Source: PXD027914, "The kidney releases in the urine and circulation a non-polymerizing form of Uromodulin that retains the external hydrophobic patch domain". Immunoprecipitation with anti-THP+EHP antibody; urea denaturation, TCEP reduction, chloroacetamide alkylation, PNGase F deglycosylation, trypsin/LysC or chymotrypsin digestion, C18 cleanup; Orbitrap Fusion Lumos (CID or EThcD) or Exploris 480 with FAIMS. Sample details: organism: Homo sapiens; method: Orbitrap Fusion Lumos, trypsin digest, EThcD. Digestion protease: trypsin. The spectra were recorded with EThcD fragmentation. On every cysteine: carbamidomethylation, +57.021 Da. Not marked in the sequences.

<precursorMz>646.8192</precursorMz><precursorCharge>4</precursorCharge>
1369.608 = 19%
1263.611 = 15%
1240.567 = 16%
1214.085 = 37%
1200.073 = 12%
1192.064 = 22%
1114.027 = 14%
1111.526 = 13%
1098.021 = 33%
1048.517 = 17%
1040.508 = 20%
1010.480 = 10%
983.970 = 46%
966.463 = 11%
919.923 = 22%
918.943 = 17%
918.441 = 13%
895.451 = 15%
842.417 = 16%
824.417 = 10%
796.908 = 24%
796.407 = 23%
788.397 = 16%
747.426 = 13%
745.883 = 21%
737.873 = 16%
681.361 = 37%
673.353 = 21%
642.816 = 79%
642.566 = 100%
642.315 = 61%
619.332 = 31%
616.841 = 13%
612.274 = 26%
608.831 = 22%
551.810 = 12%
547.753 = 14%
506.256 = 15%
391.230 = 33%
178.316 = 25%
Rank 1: KGSTDFIEDTEENALNGKYPLSR [0.98]
Modifications: none; Elemental formula: C111H174N30O41; Monoisotopic mass: 2583.2453 Da; Share of listed intensity explained: 92%; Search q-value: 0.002; Observed mass: 2583.248 Da
Assigned peaks: 391.23 c4 | 506.26 c5 | 547.75 b10++ | 551.81 z10++ | 608.83 z11++ | 612.27 b11++ | 616.84 y11++ | 619.33 z5 | 642.32 precursor-H2O++++ | 642.57 precursor-NH3++++ | 642.82 precursor-NH3++++ isotope | 673.35 z12++ | 681.36 y12++ | 737.87 z13++ | 745.88 y13++ | 747.43 z6 | 788.40 z14++ | 796.41 y14++ | 796.91 y14++ isotope | 895.45 c8 | 918.44 y16++ | 918.94 y16++ isotope | 919.92 c17++ | 983.97 c18++ | 1010.48 c9 | 1040.51 z18++ | 1048.52 y18++ | 1098.02 z19++ | 1111.53 c10 | 1114.03 c20++ | 1192.06 z21++ | 1200.07 y21++ | 1214.09 c22++ | 1240.57 c11 | 1369.61 c12